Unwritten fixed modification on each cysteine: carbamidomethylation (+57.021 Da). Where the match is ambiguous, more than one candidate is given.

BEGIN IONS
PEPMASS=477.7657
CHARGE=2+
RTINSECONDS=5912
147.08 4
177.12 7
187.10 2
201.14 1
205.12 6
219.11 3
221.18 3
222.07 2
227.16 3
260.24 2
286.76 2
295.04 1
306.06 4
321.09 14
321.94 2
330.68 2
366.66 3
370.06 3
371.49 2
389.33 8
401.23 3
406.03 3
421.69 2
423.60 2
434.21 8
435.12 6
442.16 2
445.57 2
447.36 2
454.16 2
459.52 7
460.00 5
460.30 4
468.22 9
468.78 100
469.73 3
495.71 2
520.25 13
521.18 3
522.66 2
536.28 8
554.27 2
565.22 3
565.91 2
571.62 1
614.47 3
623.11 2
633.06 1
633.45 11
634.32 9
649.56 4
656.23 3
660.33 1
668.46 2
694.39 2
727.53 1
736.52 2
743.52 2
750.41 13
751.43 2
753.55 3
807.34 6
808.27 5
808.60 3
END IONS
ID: GFTIFELK
ID confidence: confident, 99%
Chemical formula: C47H71N9O12
Theoretical neutral mass: 953.5222 Da
Mass error: -5.6 ppm
Intensity explained: 46%
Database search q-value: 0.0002
Organism: Prymnesium parvum
Ions assigned: y1 at 147.08; a2 at 177.12; b2 at 205.12; y2 at 260.24; b3 at 306.06; y3 at 389.33; b4-H2O at 401.23; precursor-H2O^2 at 468.78; y4 at 536.28; y6 at 750.41; y6 13C at 751.43

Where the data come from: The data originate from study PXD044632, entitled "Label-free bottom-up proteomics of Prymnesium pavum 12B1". Sampled organism(s): Prymnesium parvum. Conditions of this sample: strain: 12B1; material: lyophilized cell pellet; extract: tryptic peptides (urea/SDS lysate). Digestion enzyme: trypsin. Spectra were recorded on Orbitrap Fusion using CID fragmentation. Low-resolution MS/MS; allow 0.5 m/z on fragment masses.